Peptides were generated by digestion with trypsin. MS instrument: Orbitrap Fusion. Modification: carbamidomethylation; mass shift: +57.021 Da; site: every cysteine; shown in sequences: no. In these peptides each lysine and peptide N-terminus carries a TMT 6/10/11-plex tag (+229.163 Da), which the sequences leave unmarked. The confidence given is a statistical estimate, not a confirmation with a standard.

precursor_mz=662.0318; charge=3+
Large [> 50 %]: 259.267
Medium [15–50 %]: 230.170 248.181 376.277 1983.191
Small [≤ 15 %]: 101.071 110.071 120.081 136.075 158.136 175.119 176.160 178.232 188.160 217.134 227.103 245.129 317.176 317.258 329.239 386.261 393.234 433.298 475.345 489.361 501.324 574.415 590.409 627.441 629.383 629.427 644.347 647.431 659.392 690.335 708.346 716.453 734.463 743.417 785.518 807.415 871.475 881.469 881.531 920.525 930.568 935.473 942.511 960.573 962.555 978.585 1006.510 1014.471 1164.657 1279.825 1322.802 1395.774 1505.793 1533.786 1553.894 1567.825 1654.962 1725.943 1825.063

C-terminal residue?
Lysine [K].

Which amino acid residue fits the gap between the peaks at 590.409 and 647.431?
Spacing 57.022 -> glycine (G), residue mass 57.021.

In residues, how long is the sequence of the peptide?
Length: 14 residues.

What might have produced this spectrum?
M(+15.99)ETTVQAPFSGTIK (99%)

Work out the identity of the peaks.
cleaved tag: 230.17
y1: 376.28
y5: 734.46
b4: 708.35
b4-H2O: 690.34
b6-CH4SO: 871.48
y7: 978.59
y2: 489.36
b5: 807.42
y5-H2O: 716.45
y4: 647.43
F immonium: 120.08
b6: 935.47
y6: 881.53
b4-CH4SO: 644.35
b7: 1006.51
b7-CH4SO: 942.51
b5-CH4SO: 743.42
y7-H2O: 960.57
y3: 590.41
Q immonium: 101.07